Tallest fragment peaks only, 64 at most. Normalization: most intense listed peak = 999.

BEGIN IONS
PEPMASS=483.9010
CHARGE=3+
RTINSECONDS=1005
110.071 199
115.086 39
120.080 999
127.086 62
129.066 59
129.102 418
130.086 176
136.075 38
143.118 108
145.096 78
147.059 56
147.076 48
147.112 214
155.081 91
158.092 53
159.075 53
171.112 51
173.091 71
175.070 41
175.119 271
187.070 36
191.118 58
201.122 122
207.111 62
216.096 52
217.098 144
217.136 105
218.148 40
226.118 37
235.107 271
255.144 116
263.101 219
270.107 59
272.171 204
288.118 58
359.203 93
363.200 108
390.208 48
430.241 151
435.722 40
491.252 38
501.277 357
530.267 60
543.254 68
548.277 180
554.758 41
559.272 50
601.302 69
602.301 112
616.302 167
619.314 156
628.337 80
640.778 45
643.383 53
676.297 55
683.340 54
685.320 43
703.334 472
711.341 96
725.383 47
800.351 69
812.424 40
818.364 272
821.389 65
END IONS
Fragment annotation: 175.119 -> y1 +R, 390.208 -> y3 +SQ, 491.252 -> y4 +T, 548.277 -> y5 +G, 619.314 -> y6 +A, 173.091 -> b2 +AT, 288.118 -> b3 +D, 158.092 -> y1-NH3, 530.267 -> y5-H2O, 601.302 -> y6-H2O, 155.081 -> b2-H2O, 270.107 -> b3-H2O, 685.320 -> b8-H2O, 145.096 -> a2, 216.096 -> internal GGT
Best candidate: ATDLGGTSQAGTSQR [firm, 99%]
Modified residues: none; Calculated monoisotopic mass: 1448.6855 Da; Matched intensity: 17%; Bond coverage: 7 of 14; Organism: Homo sapiens; Observed mass: 1448.681 Da
Likely also present: FDSDAASPR (2+, m/z 483.22): 263.101 -> b2, 272.171 -> y2, 359.203 -> y3, 430.241 -> y4, 501.277 -> y5, 616.302 -> y6, 703.334 -> y7, 818.364 -> y8

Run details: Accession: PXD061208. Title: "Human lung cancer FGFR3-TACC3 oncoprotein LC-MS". The biological source of the sample is Homo sapiens. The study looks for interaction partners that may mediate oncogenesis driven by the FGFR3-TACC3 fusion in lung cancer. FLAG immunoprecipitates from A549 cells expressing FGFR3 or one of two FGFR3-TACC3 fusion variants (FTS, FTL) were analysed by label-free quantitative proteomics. Experimental condition: strain: A549; material: cell lysate immunoprecipitate; genotype: FGFR3 overexpression; extract: anti-FLAG immunoprecipitation. The protein sample was treated with trypsin for digestion. Instrument = Orbitrap Exploris 480; fragmentation = HCD.